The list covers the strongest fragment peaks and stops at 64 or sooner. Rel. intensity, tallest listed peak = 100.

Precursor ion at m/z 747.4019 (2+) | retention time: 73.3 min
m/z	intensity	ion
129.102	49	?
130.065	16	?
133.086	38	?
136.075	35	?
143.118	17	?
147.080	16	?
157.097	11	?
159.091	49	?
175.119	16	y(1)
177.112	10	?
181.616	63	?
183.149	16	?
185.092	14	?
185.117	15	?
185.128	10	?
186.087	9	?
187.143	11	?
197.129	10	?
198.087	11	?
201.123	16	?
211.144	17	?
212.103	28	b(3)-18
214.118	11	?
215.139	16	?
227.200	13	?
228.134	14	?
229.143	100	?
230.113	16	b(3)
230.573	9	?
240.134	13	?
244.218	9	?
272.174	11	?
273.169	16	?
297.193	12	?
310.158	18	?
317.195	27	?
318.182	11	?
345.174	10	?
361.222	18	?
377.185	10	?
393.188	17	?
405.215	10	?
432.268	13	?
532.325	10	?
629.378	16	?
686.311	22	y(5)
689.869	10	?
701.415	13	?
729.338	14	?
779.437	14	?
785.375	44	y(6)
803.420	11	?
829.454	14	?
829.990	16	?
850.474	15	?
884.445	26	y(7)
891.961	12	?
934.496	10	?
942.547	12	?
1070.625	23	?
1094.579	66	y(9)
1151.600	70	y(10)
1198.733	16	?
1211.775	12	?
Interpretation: GATIGPLVVFFGC[+57.0215]R
Match probability: 99%
Mods: carbamidomethylation on C13 | Mass error: +2.1 ppm | Bond coverage: 7 of 13 | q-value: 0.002 | Precursor neutral mass: 1492.789 Da | Residues whose order the peaks leave open: G1-T3, P6-L7, F10-C13

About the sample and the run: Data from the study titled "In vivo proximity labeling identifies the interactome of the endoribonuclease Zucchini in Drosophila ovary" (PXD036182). Sampled organism(s): Drosophila melanogaster. Sample conditions: material: ovary; extract: streptavidin-enriched biotinylated peptides. The sample was digested using trypsin. The instrument in this experiment was Orbitrap Eclipse; ions were fragmented by HCD.